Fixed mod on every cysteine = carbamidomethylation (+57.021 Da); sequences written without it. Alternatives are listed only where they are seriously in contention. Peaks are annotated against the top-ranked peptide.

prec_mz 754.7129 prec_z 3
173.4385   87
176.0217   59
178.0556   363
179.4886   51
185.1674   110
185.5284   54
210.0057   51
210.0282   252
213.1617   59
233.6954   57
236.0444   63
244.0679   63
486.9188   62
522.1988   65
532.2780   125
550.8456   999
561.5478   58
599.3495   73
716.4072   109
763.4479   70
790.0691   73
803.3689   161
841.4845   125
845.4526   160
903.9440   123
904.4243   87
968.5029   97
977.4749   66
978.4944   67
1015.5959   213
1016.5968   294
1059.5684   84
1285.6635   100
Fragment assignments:
m/z 532.2780: y5
m/z 716.4072: y7
m/z 845.4526: y8
m/z 1059.5684: y10
m/z 1285.6635: y12
m/z 903.9440: y17++
m/z 213.1617: b2
m/z 977.4749: b9
m/z 185.1674: a2
m/z 522.1988: internal-PGDHD
Best hit: IVDKPGDHDPETLEAIAENAK
Conf.: 0.90
Not ruled out: none found
Modifications: none | Intensity explained: 22% | Bonds covered: 7 of 20 | Neutral mass: 2261.117 Da | Residues the ladder does not order: I1-V2, D3-K4, P5-D9, P10-E11, T12-L13, A15-I16, A17-K21

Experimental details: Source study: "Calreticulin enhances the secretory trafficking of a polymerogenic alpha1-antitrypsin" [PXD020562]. This sample is of Homo sapiens origin. Experimental condition: strain: Huh7.5; material: hepatoma cells; treatment: transfected with eYFP-ATZ; extract: GFP-Trap pull-down of eYFP-ATZ. The protease here was trypsin. Fragmentation: HCD.